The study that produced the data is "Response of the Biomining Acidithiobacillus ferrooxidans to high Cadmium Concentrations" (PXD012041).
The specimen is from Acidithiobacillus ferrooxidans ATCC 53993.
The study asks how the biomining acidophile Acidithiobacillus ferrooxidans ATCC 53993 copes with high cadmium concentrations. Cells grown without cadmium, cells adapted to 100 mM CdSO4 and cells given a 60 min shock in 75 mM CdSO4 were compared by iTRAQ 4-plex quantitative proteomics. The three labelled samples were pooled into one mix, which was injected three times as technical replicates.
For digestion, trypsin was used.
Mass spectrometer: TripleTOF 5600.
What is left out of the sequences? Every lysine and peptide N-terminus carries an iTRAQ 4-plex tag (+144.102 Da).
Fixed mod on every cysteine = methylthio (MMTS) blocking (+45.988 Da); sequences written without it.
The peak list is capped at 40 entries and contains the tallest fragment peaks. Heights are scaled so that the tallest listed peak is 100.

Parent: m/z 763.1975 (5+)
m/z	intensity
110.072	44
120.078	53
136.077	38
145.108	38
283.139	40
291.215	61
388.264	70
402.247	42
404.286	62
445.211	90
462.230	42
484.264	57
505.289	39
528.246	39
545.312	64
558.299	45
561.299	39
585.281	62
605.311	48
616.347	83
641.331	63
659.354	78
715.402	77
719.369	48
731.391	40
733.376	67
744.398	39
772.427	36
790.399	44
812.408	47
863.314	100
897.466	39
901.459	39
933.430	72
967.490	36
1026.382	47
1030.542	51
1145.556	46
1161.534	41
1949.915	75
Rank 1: GQDLTIMSAFEAVGQHTVHKIDDEELLEIER
Confidence in the match: 60%
Lower-ranked matches: none of these, probability 40%
Peak identities: 110.072 (imm(H)), 120.078 (imm(F)), 145.108 (tag ion), 445.211 (b(3)), 558.299 (b(4)), 641.331 (b(5)-H2O), 659.354 (b(5)), 772.427 (b(6)), 1030.542 (y(8)), 1145.556 (y(9))